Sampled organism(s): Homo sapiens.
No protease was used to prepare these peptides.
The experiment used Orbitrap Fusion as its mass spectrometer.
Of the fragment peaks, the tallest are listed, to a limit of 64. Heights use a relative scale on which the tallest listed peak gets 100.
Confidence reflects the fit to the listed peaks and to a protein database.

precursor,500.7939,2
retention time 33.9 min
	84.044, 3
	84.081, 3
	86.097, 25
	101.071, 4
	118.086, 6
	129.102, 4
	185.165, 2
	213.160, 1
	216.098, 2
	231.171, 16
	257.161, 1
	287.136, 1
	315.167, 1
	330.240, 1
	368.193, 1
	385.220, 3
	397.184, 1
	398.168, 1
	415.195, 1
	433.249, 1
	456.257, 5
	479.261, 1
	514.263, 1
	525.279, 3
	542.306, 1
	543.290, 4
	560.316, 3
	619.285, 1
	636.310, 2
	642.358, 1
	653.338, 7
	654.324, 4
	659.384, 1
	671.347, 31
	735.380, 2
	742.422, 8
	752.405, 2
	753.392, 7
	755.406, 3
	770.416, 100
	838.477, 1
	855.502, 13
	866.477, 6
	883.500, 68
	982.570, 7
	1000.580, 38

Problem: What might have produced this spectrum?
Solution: KQQASQVLV
Match confidence: almost certain

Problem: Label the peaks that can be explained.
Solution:
- 84.044: immonium Q-NH3
- 84.081: immonium K-NH3
- 86.097: immonium L/I
- 101.071: immonium Q
- 118.086: y1
- 213.160: y2-H2O
- 216.098: internal-SQ
- 231.171: y2
- 257.161: b2
- 287.136: internal-QAS
- 315.167: internal-SQV
- 330.240: y3
- 368.193: b3-NH3
- 385.220: b3
- 415.195: internal-QQAS
- 433.249: b8-H2O++
- 456.257: b4
- 525.279: b5-H2O
- 543.290: b5
- 653.338: b6-H2O
- 654.324: b6-NH3
- 671.347: b6
- 742.422: a7
- 752.405: b7-H2O
- 753.392: b7-NH3
- 770.416: b7
- 855.502: a8
- 866.477: b8-NH3
- 883.500: b8
- 1000.580: parent

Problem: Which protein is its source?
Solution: Vitamin K-dependent protein S (PROS1, P07225), residues 29 to 37.

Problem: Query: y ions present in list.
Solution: y1, y2 and y3.